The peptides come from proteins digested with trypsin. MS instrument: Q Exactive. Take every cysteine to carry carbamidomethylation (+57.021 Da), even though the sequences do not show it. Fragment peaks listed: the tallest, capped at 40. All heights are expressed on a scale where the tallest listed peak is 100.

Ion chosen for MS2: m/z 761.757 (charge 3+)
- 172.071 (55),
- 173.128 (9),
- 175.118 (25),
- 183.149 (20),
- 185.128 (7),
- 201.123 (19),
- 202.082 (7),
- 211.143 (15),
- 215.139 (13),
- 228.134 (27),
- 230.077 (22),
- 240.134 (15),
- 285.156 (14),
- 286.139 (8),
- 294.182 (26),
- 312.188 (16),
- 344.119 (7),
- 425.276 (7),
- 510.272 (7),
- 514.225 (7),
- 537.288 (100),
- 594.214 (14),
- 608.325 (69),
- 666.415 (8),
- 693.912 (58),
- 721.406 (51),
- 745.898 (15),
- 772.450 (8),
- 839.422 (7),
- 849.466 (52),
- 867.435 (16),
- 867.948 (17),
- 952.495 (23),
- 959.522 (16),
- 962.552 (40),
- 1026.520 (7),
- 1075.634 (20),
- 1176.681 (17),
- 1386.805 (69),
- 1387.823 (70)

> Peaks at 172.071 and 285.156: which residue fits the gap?
The spacing comes out at 113.085. That corresponds to leucine or isoleucine (L/I), residue mass 113.084.

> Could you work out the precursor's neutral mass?
Subtract 1.00728 from the m/z and multiply the result by 3: 2282.249 Da.

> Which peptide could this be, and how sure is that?
GNLNNDLGVPLTLLQLAPQHR (0.99)

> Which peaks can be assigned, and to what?
175.118 = y1+; 537.288 = y4+; 608.325 = y5+; 721.406 = y6+; 849.466 = y7+; 962.552 = y8+; 1075.634 = y9+; 1176.681 = y10+; 1386.805 = y12+; 693.912 = y12++; 172.071 = b2+; 285.156 = b3+; 183.149 = int(PL-CO); 185.128 = int(LA); 202.082 = int(ND-CO); 211.143 = int(PL); 215.139 = int(LT); 228.134 = int(NL); 230.077 = int(ND); 286.139 = int(DLG); 294.182 = int(PLT-H2O); 312.188 = int(PLT); 344.119 = int(NND); 425.276 = int(PLTL); 666.415 = int(PLTLLQ)

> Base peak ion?
m/z 537.288 is labelled y4+, which refers to the last 4 residues (PQHR), charge 1+.

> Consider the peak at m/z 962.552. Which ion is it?
m/z 962.552 is labelled y8+, which refers to the last 8 residues (LQLAPQHR), charge 1+.

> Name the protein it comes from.
UDP-N-acetylmuramoyl-tripeptide--D-alanyl-D-alanine ligase (murF, Q9HVZ7), residues 139 to 159.